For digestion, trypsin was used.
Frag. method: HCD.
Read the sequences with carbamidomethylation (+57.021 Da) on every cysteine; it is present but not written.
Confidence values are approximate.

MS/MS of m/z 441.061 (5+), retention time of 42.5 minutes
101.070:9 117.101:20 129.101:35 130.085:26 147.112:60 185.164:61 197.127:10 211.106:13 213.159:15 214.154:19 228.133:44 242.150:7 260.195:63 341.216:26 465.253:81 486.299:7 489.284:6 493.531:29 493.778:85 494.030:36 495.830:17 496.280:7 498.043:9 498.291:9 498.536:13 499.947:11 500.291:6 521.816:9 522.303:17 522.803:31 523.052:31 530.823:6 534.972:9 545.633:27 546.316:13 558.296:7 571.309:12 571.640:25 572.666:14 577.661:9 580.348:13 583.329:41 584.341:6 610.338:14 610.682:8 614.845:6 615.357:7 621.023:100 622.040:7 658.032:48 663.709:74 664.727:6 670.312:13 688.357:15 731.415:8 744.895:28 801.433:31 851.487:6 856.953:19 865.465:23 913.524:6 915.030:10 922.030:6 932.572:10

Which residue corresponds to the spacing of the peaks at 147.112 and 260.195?
It works out to 113.083, which fits leucine or isoleucine (L/I) (residue mass 113.084).

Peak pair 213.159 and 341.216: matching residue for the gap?
The distance between the peaks is 128.057, which fits the residue mass of glutamine (Q), 128.059.

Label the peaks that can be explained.
147.112 (y1+), 260.195 (y2+), 465.253 (y8++), 499.947 (y13+++), 545.633 (y14+++), 583.329 (y15+++), 621.023 (y16+++), 663.709 (y17+++), 213.159 (b2+), 341.216 (b3+), 572.666 (b15+++), 129.101 (y1-H2O+), 130.085 (y1-NH3+), 922.030 (y16-H2O++), 185.164 (a2+), 214.154 (internal QI-CO), 228.133 (internal VQ), 242.150 (internal QI), 101.070 (Imm-Q)

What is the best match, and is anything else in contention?
LVQILHRLLADERSAPEIK
Confidence: 0.99